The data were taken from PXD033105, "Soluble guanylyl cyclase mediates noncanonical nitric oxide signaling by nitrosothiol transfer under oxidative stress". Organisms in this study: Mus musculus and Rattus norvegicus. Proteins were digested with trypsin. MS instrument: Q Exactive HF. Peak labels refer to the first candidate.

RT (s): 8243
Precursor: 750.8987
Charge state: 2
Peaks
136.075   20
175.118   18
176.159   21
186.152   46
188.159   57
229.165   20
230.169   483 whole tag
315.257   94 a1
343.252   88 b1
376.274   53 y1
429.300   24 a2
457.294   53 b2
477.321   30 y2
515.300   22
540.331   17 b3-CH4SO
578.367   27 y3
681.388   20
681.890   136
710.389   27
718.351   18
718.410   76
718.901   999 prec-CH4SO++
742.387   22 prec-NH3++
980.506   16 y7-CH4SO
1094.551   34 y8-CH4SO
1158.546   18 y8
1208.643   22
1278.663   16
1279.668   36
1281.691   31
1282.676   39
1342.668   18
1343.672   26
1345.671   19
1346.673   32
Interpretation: [TMT6plex]-INM[Oxidation]C[Methylthio]GLTTK[TMT6plex]
Confidence in the match: 0.99
Modifications: a TMT 6/10/11-plex tag on the N-terminus, oxidation on M3, methylthio (MMTS) blocking on C4 and a TMT 6/10/11-plex tag on K9 | Chemical formula: C57[13C]8H115N13[15N]2O18S3 | Share of listed intensity explained: 73% | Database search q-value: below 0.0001 | Order not fixed by the main ion series: M3-L6